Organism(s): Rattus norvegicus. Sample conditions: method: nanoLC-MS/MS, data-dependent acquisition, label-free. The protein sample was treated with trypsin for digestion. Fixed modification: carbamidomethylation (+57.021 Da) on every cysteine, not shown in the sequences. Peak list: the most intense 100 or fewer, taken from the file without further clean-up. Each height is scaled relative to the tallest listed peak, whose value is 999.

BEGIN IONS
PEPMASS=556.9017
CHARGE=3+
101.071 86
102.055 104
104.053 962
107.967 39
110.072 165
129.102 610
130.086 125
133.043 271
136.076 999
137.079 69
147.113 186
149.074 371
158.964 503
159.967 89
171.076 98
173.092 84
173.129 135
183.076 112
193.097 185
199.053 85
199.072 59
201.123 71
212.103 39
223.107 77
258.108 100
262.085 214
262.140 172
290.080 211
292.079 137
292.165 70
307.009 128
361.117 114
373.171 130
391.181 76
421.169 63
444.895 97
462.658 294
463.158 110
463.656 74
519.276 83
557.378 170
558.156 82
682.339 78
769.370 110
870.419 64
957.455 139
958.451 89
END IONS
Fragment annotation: 102.055 imm. E; 104.053 imm. M; 129.102 y1-H2O; 130.086 y1-NH3; 133.043 imm. C(cam); 136.076 imm. Y; 137.079 imm. Y isotope; 147.113 y1; 258.108 EAG internal; 262.085 CE-CO internal; 262.140 y2; 290.080 CE internal; 292.079 b2; 292.165 YK internal; 361.117 CEA internal; 373.171 y3-H2O; 391.181 y3; 421.169 EAGY internal; 519.276 y4; 682.339 y5; 769.370 y6; 870.419 y7; 957.455 y8; 958.451 y8 isotope
First choice: MCEAGYSTSYKEDK (0.99)
Elemental formula: C69H105N17O27S2 | Error: +1.5 ppm | Bonds covered: 9 of 13 | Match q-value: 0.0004 | Stretches of unproven order: M1-C2, E3-Y6